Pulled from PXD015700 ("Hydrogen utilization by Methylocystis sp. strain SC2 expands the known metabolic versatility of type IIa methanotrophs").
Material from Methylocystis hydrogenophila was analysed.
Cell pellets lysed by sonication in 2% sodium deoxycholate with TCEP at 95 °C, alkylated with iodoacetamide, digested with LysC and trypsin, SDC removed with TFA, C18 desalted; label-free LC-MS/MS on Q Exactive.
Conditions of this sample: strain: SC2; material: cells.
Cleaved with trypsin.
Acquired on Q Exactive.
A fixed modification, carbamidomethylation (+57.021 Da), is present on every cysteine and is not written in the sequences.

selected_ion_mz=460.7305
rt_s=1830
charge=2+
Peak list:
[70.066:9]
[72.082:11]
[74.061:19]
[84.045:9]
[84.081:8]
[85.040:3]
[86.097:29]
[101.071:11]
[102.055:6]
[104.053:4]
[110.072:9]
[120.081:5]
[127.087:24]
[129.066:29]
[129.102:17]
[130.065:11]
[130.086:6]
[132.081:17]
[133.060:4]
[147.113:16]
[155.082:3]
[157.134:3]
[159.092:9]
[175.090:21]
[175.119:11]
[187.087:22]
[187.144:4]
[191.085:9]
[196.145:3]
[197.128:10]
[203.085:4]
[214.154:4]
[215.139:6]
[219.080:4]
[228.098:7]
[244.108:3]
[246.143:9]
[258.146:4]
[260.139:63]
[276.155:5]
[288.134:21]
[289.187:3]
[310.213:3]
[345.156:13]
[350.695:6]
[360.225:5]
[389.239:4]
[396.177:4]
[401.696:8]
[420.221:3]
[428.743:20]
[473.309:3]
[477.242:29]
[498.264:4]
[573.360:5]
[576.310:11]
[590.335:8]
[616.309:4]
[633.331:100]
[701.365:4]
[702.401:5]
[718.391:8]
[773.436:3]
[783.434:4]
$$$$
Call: TWGVGSSAR - firm
Monoisotopic mass: 919.4512 Da; Backbone bonds with an ion: 5 of 8; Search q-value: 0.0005; Protein: TonB-dependent receptor (F7D13_11040, A0ABX6EM50); Position in protein: 142-150; Neutral mass: 919.446 Da; Residues whose order the peaks leave open: T1-W2, S6-A8
Peak annotations: y7 at 633.33 | a2 at 260.14 | y5 at 477.24 | b2 at 288.13 | a1 at 74.06 | b3 at 345.16 | imm. V at 72.08 | y1 at 175.12 | y6 at 576.31 | imm. W at 159.09 | y8-NH3^2+ at 401.70 | y7-NH3 at 616.31 | y4 at 420.22 | int(WG) at 244.11
Looks chimeric with: AMQMVAAAK (2+), giving y1 at 147.11 | b2 at 203.09 | y3 at 289.19 | y4 at 360.23 | y6 at 590.34 | y7 at 718.39